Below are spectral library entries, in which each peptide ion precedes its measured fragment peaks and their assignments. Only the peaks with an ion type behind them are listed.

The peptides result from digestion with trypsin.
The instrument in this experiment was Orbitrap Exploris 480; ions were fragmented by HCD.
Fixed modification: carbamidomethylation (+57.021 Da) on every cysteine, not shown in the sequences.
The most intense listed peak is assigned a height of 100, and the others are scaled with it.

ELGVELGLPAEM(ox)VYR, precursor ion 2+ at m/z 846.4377
136.075 65% "Imm-Y"
175.118 36% "y1"
215.138 57% "a2"
225.122 34% "b2-H2O"
243.131 30% "b2"
272.166 17% "a3"
282.143 11% "b3-H2O"
286.138 27% "int GVE"
300.154 49% "b3"
371.226 15% "a4"
381.211 20% "b4-H2O"
399.225 20% "b4"
510.248 14% "b5-H2O"
817.416 81% "y7-CH4SO"
837.443 13% "parent-H2O++"
881.412 100% "y7"
930.497 13% "y8-CH4SO"
987.520 68% "y9-CH4SO"
994.505 16% "y8"
1051.516 58% "y9"
1100.610 34% "y10-CH4SO"
1164.597 28% "y10"
1229.647 35% "y11-CH4SO"
1293.648 33% "y11"
How sure: 99%